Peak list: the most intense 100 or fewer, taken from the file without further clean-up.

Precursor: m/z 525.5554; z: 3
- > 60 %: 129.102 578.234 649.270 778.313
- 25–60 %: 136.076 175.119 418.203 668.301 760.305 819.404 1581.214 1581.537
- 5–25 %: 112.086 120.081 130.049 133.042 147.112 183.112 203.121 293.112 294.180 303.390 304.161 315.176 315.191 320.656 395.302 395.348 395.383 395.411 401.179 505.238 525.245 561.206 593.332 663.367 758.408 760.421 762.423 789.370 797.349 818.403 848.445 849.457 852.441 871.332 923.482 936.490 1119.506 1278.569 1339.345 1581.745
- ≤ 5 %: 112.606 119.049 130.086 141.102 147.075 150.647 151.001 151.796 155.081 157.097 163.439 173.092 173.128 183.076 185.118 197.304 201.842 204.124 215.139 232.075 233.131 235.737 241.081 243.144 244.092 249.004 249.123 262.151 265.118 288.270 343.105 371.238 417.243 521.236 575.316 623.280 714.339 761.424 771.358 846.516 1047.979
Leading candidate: GGKFDYEEAC(+57.02)NER 0.99
Modified residues: carbamidomethylation on C10; Error: -1.5 ppm; Explained intensity: 50%; Backbone bonds with an ion: 9 of 12; Source protein: Dimethylargininase (A0A5K4F1Q9); Measured neutral mass: 1573.644 Da
Peak annotations:
* 649.270 = y5
* 578.234 = y4
* 778.313 = y6
* 136.076 = imm Y
* 175.119 = y1
* 418.203 = y3
* 668.301 = b6
* 760.305 = y6-18
* 505.238 = b5
* 120.081 = imm F
* 133.042 = imm C(cam)
* 304.161 = y2
* 797.349 = b7
* 561.206 = y4-17
* 401.179 = y3-17
* 112.086 = imm R-17
* 293.112 = internal YE
* 265.118 = internal YE-28
* 244.092 = internal NE
* 232.075 = internal AC(+57.02)
* 243.144 = b3

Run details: The sample analysed here came from Schistosoma mansoni. Experimental condition: material: esophageal fragment of adult worm; time: adult, 45 days after mouse infection. Cleavage enzyme: trypsin. Recorded on Q Exactive HF.